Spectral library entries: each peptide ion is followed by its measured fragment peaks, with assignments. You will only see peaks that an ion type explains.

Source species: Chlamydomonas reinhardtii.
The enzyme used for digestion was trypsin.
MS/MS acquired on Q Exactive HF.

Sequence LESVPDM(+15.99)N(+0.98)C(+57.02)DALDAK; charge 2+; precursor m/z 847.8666
129.102 23 y1-H2O+
147.113 11 y1+
213.087 25 int. PD
215.139 90 a2+
218.150 64 y2+
243.134 219 b2+
312.156 391 b3-H2O+
330.167 224 b3+
333.177 54 y3+
360.121 33 int. PDM(+15.99)
411.225 29 b4-H2O+
446.259 25 y4+
517.301 90 y5+
632.326 56 y6+
633.755 392 y11++
792.349 386 y7+
907.377 385 y8+
990.423 132 y9-CH4SO+
1169.444 161 y10+
1202.507 729 y11-CH4SO+
1266.489 999 y11+
Confidence: 0.99

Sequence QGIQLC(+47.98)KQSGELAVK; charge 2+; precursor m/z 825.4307
129.102 70 y1-H2O+
130.086 31 y1-NH3+
147.112 117 y1+
186.088 39 b2+
242.149 74 int. IQ
246.182 135 y2+
282.144 80 b3-NH3+
299.172 187 b3+
317.220 231 y3+
409.220 390 b4-H2O+
410.199 144 b7++
430.304 290 y4+
474.227 84 b8++
522.300 271 b5-H2O+
523.281 89 b5-NH3+
540.316 94 b5+
559.352 103 y5+
616.365 201 y6+
703.396 726 y7+
813.441 403 y8-H2O+
831.458 667 y8+
959.554 999 y9+
1092.525 365 y10-H2O+
1220.547 390 b11+
Confidence: 0.90